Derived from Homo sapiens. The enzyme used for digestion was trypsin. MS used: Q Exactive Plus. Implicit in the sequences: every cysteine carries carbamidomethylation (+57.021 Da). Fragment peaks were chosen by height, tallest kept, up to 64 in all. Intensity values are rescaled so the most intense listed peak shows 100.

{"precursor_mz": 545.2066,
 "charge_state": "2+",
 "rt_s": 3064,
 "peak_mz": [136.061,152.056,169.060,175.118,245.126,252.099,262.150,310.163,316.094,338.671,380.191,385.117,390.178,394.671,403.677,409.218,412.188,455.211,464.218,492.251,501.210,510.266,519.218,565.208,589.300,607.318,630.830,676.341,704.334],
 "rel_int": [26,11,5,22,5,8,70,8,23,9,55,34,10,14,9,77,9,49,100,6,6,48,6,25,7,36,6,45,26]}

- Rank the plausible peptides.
  [Gln->pyro-Glu]-QGM[Oxidation]S[Phospho]PTFSR
Probability: 99%

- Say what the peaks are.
  b2 169.060, y1 175.118, y2-NH3 245.126, b3-CH4SO 252.099, y2 262.150, b3 316.094, y6-H3PO4(2+) 338.671, b4-H3PO4 385.117, y3 409.218, y7-H3PO4(2+) 412.188, y4-H2O 492.251, y4 510.266, y5 607.318, y6-H3PO4 676.341

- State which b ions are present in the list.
  b2 and b3.

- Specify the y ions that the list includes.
  y1, y2, y3, y4 and y5.

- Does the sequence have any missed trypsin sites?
  No missed sites.